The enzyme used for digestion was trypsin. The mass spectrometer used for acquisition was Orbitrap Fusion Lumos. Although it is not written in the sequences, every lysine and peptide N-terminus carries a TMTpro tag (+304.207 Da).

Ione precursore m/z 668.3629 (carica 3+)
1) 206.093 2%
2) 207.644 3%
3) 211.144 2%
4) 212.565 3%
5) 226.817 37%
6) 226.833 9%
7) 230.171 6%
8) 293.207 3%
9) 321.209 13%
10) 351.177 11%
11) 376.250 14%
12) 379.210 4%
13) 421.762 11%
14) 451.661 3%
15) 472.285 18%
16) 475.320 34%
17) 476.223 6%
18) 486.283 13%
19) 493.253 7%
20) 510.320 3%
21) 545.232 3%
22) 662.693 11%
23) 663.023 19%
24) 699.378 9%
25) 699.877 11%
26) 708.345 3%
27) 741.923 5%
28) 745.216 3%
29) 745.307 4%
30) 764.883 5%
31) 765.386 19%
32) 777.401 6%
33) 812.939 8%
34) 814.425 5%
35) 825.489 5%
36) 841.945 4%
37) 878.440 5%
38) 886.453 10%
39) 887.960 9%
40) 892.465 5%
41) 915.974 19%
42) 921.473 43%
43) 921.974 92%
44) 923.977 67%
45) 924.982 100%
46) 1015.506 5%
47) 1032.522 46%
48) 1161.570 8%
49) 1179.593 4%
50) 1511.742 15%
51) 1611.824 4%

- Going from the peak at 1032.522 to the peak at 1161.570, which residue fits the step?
  That is a gap of 129.048, so it matches glutamate (E) (residue mass 129.043).

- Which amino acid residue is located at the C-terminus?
  Arginine, symbol R.

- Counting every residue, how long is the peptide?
  16 residues in total.

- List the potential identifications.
  AVPNREPGTGNINGFR, firm, 99%

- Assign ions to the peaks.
  1032.522: y10 | 475.320: b2 | 663.023: parent-NH3+++ M+1 | 1511.742: y14-NH3 | 376.250: b1 | 486.283: b6++ | 662.693: parent-NH3+++ | 699.877: b11++ M+1 | 421.762: b5++ | 699.378: b11++ | 1161.570: y11 | 812.939: b13++ | 493.253: y4 | 777.401: y7 | 476.223: y4-NH3 | 814.425: y15++ | 825.489: b5-NH3 | 1015.506: y10-NH3 | 878.440: y8 | 764.883: y14++ | 379.210: y3